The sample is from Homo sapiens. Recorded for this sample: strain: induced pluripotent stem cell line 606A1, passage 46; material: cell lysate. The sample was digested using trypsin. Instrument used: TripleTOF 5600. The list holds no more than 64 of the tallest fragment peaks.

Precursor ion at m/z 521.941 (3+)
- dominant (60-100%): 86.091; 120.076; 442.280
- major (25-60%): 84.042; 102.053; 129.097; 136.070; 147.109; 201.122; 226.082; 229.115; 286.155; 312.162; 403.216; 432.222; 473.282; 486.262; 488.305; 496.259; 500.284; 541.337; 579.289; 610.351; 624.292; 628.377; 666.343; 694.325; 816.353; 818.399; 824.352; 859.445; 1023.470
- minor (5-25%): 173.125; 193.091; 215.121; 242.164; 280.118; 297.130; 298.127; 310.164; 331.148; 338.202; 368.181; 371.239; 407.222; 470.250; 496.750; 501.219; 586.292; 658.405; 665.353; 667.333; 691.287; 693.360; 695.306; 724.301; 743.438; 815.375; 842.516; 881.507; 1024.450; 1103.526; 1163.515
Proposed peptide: RATIVSLEDFEQR
Estimated probability: 0.99
Elemental formula: C67H110N20O23 | Share of listed intensity explained: 21% | Bonds covered: 7 of 12 | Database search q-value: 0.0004 | Observed mass: 1562.801 Da | Order not fixed by the main ion series: R1-I4, E11-R13
Annotation: y3 (432.222), y4 (579.289), y5 (694.325), y8 (1023.470), b4 (442.280), b5 (541.337), b6 (628.377), b7++ (371.239), y2-NH3 (286.155), b3-NH3 (312.162)